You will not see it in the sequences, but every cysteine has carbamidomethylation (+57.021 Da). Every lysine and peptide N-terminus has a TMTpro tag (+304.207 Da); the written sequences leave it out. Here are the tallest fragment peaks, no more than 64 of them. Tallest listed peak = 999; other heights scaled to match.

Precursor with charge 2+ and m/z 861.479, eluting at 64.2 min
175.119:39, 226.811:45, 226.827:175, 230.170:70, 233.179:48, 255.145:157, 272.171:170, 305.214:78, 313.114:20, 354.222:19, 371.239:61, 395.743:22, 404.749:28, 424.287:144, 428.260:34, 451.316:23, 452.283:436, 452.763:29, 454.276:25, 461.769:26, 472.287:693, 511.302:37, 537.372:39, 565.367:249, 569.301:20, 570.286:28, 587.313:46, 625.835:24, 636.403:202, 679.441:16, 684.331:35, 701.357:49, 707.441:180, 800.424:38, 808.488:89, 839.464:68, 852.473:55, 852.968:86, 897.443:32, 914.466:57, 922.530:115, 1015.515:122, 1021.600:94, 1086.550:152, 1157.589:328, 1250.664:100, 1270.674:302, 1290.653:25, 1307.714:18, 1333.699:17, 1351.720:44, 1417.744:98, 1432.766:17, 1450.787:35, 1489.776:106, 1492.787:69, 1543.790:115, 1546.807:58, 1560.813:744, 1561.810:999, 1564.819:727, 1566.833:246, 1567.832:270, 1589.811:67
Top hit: FIAATNVNDTVPR 0.99
Mods: only the fixed ones; Monoisotopic mass: 1720.9433 Da; Matched intensity: 51%; Bond coverage: 12 of 12; Order not fixed by the main ion series: none
Explained peaks:
y1 175.12
y2-NH3 255.15
y2 272.17
intact tag 305.21
y3 371.24
a1 424.29
b1 452.28
y4-H2O 454.28
y4 472.29
a2 537.37
b2 565.37
y5-H2O 569.30
y5-NH3 570.29
y5 587.31
b3 636.40
a4 679.44
y6-NH3 684.33
y6 701.36
b4 707.44
y7 800.42
b5 808.49
prec-H2O(2+) 852.47
prec-NH3(2+) 852.97
y8-NH3 897.44
y8 914.47
b6 922.53
y9 1015.52
b7 1021.60
y10 1086.55
y11 1157.59
b9 1250.66
y12 1270.67
b10-H2O 1333.70
b10 1351.72
b11-H2O 1432.77
b11 1450.79

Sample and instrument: The digesting enzyme was trypsin. Which instrument? Orbitrap Fusion Lumos.